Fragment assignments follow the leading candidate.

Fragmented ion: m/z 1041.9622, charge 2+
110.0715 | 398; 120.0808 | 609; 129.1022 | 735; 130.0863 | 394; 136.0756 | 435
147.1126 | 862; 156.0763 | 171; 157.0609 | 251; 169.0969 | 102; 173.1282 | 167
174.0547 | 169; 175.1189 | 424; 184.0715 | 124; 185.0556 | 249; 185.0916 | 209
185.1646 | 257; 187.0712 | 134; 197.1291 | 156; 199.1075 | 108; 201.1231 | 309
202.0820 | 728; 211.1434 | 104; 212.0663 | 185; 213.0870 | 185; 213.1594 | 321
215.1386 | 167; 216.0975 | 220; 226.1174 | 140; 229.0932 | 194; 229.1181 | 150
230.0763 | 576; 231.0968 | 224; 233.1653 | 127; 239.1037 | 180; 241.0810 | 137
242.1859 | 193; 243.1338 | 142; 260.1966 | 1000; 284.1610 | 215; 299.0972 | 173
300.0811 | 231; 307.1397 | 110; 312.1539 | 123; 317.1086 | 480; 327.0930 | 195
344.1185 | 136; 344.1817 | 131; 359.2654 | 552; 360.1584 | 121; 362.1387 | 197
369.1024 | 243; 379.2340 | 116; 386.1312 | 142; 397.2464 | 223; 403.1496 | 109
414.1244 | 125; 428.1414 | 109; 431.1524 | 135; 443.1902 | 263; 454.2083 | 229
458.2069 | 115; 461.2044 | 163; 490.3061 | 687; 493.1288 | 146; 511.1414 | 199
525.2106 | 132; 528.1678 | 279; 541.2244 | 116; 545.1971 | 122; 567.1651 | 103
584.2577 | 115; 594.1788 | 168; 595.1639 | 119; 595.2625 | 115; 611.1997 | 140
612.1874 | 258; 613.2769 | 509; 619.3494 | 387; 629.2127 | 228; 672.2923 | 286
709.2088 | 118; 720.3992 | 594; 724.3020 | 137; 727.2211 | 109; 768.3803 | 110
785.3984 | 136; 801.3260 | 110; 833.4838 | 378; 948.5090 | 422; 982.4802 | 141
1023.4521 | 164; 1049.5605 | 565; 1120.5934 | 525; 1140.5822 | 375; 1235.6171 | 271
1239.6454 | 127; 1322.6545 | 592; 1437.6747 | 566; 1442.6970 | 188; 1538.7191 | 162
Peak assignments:
147.1126,y1
260.1966,y2
359.2654,y3
490.3061,y4
619.3494,y5
720.3992,y6
833.4838,y7
948.5090,y8
1049.5605,y9
1120.5934,y10
1235.6171,y11
1322.6545,y12
1437.6747,y13
1538.7191,y14
202.0820,b2
317.1086,b3
431.1524,b4
545.1971,b5
129.1022,y1-H2O
130.0863,y1-NH3
242.1859,y2-H2O
184.0715,b2-H2O
185.0556,b2-NH3
299.0972,b3-H2O
300.0811,b3-NH3
414.1244,b4-NH3
528.1678,b5-NH3
629.2127,b6-NH3
185.1646,int VL-CO
187.0712,int DA
197.1291,int LT-H2O
201.1231,int DL-CO
213.0870,int TE-H2O
213.1594,int VL
215.1386,int LT
216.0975,int NT
229.0932,int NN
229.1181,int DL
230.0763,int ND
231.0968,int TE
344.1185,int NDN
344.1817,int LTE
360.1584,int EMV
362.1387,int TEM
403.1496,int DATD
461.2044,int TEMV
ID: SNDNNTDSDATDLTEMVLK
Estimated confidence: confident
PTMs: none
Formula: C82H135N23O38S
Intensity explained: 60%
Bonds covered: 17 of 18
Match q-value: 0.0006
Observed mass: 2081.910 Da

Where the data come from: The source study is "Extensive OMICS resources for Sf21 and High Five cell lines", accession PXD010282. Species listed for the study: Spodoptera frugiperda and Trichoplusia ni. Sample conditions: strain: Sf21; material: cells; extract: tryptic peptides, high pH reversed-phase prefractionated; method: MaxQuant Andromeda peak list, HCD FTMS. The proteins underwent trypsin digestion. Fragment peaks have been charge-reduced to 1+ wherever their charge could be determined.